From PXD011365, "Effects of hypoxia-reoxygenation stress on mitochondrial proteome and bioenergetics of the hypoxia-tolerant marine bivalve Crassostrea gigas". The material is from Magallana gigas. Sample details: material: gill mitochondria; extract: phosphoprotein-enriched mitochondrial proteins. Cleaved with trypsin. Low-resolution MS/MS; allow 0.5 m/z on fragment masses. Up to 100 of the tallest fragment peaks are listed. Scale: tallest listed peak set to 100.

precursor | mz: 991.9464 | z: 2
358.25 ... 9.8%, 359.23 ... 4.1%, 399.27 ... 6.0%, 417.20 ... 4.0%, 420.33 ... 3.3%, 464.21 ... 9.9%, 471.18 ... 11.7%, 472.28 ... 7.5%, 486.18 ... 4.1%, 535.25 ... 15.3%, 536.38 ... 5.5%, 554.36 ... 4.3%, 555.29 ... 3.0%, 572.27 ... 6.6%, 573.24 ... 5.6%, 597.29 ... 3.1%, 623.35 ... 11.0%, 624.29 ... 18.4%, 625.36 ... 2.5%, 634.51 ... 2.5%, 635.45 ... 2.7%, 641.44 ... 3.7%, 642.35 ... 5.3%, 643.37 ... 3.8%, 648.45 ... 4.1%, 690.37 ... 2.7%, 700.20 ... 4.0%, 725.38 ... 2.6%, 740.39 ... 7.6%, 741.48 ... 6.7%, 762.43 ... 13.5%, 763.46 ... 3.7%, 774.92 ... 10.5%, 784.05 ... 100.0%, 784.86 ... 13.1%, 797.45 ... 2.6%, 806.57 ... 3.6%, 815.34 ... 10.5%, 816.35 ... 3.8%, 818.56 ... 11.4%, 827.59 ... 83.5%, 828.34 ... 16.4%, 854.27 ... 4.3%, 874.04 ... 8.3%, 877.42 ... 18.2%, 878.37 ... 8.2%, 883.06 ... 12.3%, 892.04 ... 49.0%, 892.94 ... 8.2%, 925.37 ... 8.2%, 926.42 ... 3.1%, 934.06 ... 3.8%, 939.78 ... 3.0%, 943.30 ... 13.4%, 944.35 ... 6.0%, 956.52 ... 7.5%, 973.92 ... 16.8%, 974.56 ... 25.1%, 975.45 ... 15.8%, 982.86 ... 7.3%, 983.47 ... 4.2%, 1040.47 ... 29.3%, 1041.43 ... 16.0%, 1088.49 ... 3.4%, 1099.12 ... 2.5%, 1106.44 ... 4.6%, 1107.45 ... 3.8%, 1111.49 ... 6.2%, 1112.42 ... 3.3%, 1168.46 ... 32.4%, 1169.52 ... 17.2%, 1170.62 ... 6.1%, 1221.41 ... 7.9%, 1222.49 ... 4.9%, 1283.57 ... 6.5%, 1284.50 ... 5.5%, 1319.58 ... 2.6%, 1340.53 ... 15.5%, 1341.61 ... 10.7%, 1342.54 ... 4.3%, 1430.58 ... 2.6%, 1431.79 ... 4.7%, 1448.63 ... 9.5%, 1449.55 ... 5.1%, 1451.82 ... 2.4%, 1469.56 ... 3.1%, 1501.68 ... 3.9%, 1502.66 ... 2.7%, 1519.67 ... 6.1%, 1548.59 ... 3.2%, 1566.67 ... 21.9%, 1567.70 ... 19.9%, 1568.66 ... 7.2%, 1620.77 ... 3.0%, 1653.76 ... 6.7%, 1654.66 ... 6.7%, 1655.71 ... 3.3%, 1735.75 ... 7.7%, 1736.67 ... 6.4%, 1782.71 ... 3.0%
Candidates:
* TVESPEGN[Deamidated]GAYDNLATDTK	0.99
PTMs: deamidation on N8
Monoisotopic mass: 1981.8753 Da
Precursor error: +1.5 ppm
Matched intensity: 70%
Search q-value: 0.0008
Neutral mass: 1981.878 Da
Stretches of unproven order: T1-V2, T18-K19
Ion assignments:
m/z 784.05: y15(2+)
m/z 827.59: y16(2+)
m/z 892.04: y17(2+)
m/z 1168.46: y11
m/z 1040.47: y9
m/z 1566.67: y15
m/z 1567.70: y15 M+1
m/z 877.42: y8
m/z 1169.52: y11 M+1
m/z 1041.43: y9 M+1
m/z 1340.53: y13
m/z 535.25: y5
m/z 762.43: y7
m/z 943.30: b10
m/z 883.06: y17-H2O(2+)
m/z 818.56: y16-H2O(2+)
m/z 1341.61: y13 M+1
m/z 815.34: b8
m/z 774.92: y15-H2O(2+)
m/z 464.21: y4
m/z 1448.63: b14
m/z 925.37: b10-H2O
m/z 878.37: y8 M+1
m/z 1221.41: b12
m/z 1735.75: b17
m/z 1653.76: y16
m/z 1654.66: y16 M+1
m/z 1283.57: y12
m/z 1736.67: b17 M+1
m/z 1111.49: y10
m/z 1519.67: b15
m/z 399.27: b4-H2O
m/z 944.35: b10 M+1
m/z 536.38: y5 M+1
m/z 1284.50: y12 M+1
m/z 642.35: y12(2+)
m/z 1449.55: b14 M+1
m/z 1222.49: b12 M+1
m/z 1106.44: b11
m/z 854.27: b9-H2O
m/z 486.18: a5
m/z 648.45: y6
m/z 417.20: b4
m/z 700.20: b7
m/z 1501.68: b15-H2O
m/z 816.35: b8 M+1
m/z 1107.45: b11 M+1
m/z 763.46: y7 M+1
m/z 1088.49: b11-H2O
m/z 1112.42: y10 M+1
m/z 1548.59: y15-H2O
m/z 1469.56: y14
m/z 1620.77: b16
m/z 1782.71: y17
m/z 797.45: b8-H2O
m/z 1430.58: b14-H2O